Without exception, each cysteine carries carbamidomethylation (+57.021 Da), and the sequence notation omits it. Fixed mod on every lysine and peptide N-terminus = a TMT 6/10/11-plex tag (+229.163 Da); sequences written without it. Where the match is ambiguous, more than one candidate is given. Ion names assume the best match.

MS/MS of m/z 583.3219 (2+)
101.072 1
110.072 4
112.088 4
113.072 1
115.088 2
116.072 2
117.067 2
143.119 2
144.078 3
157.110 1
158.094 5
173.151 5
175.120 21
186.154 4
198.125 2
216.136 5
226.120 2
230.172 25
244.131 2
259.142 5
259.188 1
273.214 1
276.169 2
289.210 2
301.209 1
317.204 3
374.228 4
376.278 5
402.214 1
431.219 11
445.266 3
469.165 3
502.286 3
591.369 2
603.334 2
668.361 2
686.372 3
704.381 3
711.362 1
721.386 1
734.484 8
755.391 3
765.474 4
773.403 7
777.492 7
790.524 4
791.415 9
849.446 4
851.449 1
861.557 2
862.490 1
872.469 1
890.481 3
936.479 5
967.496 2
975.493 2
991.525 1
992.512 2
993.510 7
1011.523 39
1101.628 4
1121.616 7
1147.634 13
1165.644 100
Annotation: precursor at 1165.644, cleaved tag at 230.172, y1 at 175.120, b7 at 791.415, b7-18 at 773.403, y2-17 at 259.142, y1-17 at 158.094, b2 at 374.228, immonium R-17 at 112.088, y9 at 849.446, b8 at 890.481, b6-18 at 686.372, b1 at 317.204, b4 at 502.286, b3 at 445.266, b6 at 704.381, a1 at 289.210, b5 at 603.334, y2 at 276.169, y7 at 721.386, b9 at 991.525, a8 at 862.490, y1-18 at 157.110, b8-18 at 872.469
Leading candidate: SGAGTTSVTR
Estimated probability: 0.99
Calculated mass: 1164.6302 Da
Precursor error: -0.8 ppm
Explained intensity: 55%
Bonds covered: 9 of 9
Source protein: Phosphoribulokinase, plasmid (cfxP, P19924)
Measured neutral mass: 1164.629 Da
Peptide ends: one end was not made by the enzyme
Order taken from the database: none

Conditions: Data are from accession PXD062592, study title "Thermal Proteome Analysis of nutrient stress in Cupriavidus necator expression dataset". The origin of the sample is Cupriavidus necator H16. The sample: strain: H16; material: cells. Cleavage enzyme: trypsin. The instrument was Q Exactive. Fragment peaks have been charge-reduced to 1+ wherever their charge could be determined.